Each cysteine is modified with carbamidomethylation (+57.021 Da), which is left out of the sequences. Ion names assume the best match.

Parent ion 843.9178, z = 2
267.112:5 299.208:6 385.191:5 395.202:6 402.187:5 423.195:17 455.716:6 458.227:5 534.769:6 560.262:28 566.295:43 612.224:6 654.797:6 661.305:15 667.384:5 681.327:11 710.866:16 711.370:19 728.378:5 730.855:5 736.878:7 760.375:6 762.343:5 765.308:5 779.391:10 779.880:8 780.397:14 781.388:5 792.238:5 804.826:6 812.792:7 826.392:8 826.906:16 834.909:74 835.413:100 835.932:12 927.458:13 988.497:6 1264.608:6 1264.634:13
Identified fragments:
  566.295 y5
  681.327 y6 +D
  780.397 y7 +V
  927.458 y8 +F
  1264.634 y11 +HTV
  710.866 y13²⁺ +GV
  779.391 y14²⁺ +H
  267.112 b2 +EH
  423.195 b4 +GV
  560.262 b5 +H
  661.305 b6 +T
  760.375 b7 +V
  455.716 y8-NH3²⁺
  988.497 b9-H2O
  762.343 b14-NH3²⁺
  395.202 a4
  834.909 parent-H2O²⁺
  835.413 parent-NH3²⁺
  711.370 y13²⁺ 13C
Matches:
* EHGVHTVFVDFGNTK (secure, 99%)
Monoisotopic mass: 1685.8162 Da | Bond coverage: 9 of 14 | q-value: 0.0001 | Observed mass: 1685.821 Da | Order not shown by the fragments: G3-V4, F11-K15

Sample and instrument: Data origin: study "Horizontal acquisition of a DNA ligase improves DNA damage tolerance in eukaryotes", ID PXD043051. Species of origin: Adineta vaga. Proteolysis was carried out with trypsin. MS/MS acquired on timsTOF Pro.